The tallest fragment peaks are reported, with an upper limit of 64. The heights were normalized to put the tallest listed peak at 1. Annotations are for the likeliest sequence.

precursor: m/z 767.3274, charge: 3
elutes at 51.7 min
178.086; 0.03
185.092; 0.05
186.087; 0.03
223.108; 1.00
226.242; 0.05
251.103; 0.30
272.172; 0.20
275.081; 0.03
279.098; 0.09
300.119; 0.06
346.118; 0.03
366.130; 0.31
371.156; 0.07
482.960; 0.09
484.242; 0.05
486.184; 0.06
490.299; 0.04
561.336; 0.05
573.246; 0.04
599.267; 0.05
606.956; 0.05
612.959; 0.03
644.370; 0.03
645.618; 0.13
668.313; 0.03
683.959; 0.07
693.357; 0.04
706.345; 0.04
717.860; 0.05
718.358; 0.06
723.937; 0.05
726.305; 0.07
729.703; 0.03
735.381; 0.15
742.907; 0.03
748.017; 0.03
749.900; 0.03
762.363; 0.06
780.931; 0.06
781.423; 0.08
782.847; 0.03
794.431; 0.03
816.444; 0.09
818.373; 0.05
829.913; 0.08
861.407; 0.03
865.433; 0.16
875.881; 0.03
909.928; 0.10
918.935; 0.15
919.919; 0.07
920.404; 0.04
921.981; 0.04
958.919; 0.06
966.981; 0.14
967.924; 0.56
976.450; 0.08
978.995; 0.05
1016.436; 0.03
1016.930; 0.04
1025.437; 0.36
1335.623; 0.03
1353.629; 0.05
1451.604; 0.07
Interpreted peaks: 490.299 y5 | 561.336 y6 +A | 781.423 y8 +GY | 1451.604 y14 | 726.305 y14^2 | 782.847 y15^2 +I | 818.373 y16^2 +A | 875.881 y17^2 +D | 967.924 y19^2 +PS | 645.618 y19^3 | 1025.437 y20^2 +D | 683.959 y20^3 | 251.103 b2 +SY | 366.130 b3 +D | 1353.629 y14-98 | 918.935 y19-98^2 | 958.919 y19-18^2 | 976.450 y20-98^2 | 1016.436 y20-18^2 | 1016.930 y20-17^2 | 223.108 a2 | 185.092 PS internal | 279.098 YD internal | 300.119 DPS internal | 371.156 PSDA internal | 484.242 PSDAI internal
Best match: SYDPSDAIGTSS[Phospho]EEGYAGASKK (45%); else SYDPSDAIGTS[Phospho]SEEGYAGASKK (35%); else SYDPSDAIGT[Phospho]SSEEGYAGASKK (10%)
Neutral mass: 2298.960 Da

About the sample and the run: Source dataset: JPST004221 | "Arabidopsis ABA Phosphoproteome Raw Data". The analysed material came from Arabidopsis thaliana. Phosphopeptides enriched by HAMMOC (hydroxy acid-modified metal oxide chromatography); label-free quantification by data-dependent acquisition on a Q Exactive. The sample: strain: Col-0; genotype: wild type; material: shoot; treatment: abscisic acid (ABA); dose: 50 µM; time: 90 min; extract: phosphopeptide enrichment (HAMMOC). The digesting enzyme was trypsin. MS/MS on Q Exactive, fragmentation by HCD.